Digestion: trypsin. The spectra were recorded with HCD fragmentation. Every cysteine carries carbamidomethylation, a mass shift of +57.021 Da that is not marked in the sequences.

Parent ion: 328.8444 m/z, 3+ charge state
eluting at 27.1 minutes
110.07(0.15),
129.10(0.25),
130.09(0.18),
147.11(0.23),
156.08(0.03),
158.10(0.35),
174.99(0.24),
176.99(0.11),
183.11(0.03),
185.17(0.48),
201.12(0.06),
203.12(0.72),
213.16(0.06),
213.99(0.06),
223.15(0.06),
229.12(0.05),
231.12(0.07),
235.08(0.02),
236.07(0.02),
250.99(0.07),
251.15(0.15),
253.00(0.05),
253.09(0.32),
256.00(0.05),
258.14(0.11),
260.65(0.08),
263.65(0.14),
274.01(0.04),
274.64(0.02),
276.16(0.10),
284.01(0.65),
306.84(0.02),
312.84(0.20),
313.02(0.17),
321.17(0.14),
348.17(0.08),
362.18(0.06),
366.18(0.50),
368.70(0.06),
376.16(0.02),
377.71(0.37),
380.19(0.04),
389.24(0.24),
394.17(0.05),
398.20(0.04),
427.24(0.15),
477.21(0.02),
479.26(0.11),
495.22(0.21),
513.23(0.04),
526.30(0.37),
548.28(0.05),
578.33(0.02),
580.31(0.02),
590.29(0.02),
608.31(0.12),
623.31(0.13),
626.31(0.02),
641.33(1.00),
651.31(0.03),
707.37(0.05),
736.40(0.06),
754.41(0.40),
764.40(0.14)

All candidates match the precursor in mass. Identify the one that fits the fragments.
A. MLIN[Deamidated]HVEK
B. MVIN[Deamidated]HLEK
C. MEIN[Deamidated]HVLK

B.

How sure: confident, 99%
Fragment matches: 147.11 -> y1, 276.16 -> y2, 389.24 -> y3, 526.30 -> y4, 263.65 -> y4 2+, 641.33 -> y5, 321.17 -> y5 2+, 754.41 -> y6, 377.71 -> y6 2+, 427.24 -> y7 2+, 231.12 -> b2, 129.10 -> y1-H2O, 130.09 -> y1-NH3, 258.14 -> y2-H2O, 623.31 -> y5-H2O, 736.40 -> y6-H2O, 368.70 -> y6-H2O 2+, 203.12 -> a2, 185.17 -> int VI-CO, 201.12 -> int IN[Deamidated]-CO, 213.16 -> int VI, 223.15 -> int HL-CO, 229.12 -> int IN[Deamidated], 251.15 -> int HL, 253.09 -> int N[Deamidated]H, 362.18 -> int HLE-H2O, 366.18 -> int IN[Deamidated]H, 380.19 -> int HLE, 479.26 -> int IN[Deamidated]HL, 495.22 -> int N[Deamidated]HLE, 110.07 -> imm. H